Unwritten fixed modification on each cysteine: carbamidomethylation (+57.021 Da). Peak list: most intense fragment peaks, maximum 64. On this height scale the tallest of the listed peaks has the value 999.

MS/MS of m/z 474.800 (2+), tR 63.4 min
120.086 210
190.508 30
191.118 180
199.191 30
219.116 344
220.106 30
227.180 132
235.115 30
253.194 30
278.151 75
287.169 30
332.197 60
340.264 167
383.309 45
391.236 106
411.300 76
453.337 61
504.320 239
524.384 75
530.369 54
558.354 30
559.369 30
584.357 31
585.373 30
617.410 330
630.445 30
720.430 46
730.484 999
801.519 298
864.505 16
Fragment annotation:
278.151  y2
391.236  y3
504.320  y4
617.410  y5
730.484  y6
801.519  y7
219.116  b2
332.197  b3
558.354  b5
191.118  a2
530.369  a5
Possible peptides: {"FALLLLMK": "confident, 99%"}
Mods: none
Formula: C47H81N9O9S
Calculated monoisotopic mass: 947.5878 Da
Explained intensity: 71%
Bond coverage: 6 of 7
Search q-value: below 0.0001
Order taken from the database: M7-K8

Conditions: Enzymatic digestion was performed using trypsin.